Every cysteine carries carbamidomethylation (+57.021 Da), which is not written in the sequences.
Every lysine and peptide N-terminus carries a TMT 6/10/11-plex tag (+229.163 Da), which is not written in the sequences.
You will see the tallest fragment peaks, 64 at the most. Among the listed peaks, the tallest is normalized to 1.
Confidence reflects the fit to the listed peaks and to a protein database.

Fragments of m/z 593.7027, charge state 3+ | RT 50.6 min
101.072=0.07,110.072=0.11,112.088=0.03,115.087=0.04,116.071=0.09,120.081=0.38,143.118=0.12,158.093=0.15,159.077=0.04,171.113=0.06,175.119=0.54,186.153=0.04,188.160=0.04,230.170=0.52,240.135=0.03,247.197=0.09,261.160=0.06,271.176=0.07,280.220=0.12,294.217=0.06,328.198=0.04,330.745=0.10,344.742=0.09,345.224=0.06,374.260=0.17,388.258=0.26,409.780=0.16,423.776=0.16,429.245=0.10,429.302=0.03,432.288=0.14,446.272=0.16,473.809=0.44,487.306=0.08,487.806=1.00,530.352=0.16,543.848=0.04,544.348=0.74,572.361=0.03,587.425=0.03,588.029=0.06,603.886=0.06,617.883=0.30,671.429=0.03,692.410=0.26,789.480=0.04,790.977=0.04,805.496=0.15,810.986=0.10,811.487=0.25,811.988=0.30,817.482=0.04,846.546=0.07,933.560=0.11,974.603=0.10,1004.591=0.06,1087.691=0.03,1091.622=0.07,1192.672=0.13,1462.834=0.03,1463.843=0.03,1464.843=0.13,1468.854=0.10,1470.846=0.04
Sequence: KTSAQLFVTGIR
P(correct): 0.99
PTMs: only the fixed ones
Theoretical neutral mass: 1778.0820 Da
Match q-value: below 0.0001
Protein match: Titin (Ttn, A2ASS6)
Location: 13351-13362
Stretches of unproven order: G10-I11
Ions assigned:
imm(Q)	101.072
imm(R-NH3)	112.088
imm(F)	120.081
int GI-CO	143.118
y1-NH3+	158.093
int SA	159.077
int GI	171.113
y1+	175.119
whole tag	230.170
int LF	261.160
y2-NH3+	271.176
b1++	294.217
y3-NH3+	328.198
b2++	344.742
y3+	345.224
b3++	388.258
b4++	423.776
y4-NH3+	429.245
y4+	446.272
b5++	487.806
b6++	544.348
b1+	587.425
precursor-NH3+++	588.029
b7++	617.883
y6+	692.410
y7+	805.496
b4+	846.546
y8+	933.560
b5+	974.603
y9+	1004.591
b6+	1087.691
y10+	1091.622
y11+	1192.672

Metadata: Sample origin: Mus musculus. Experimental condition: material: skeletal muscle. The proteins were cleaved with trypsin. Instrument for these spectra: Q Exactive HF.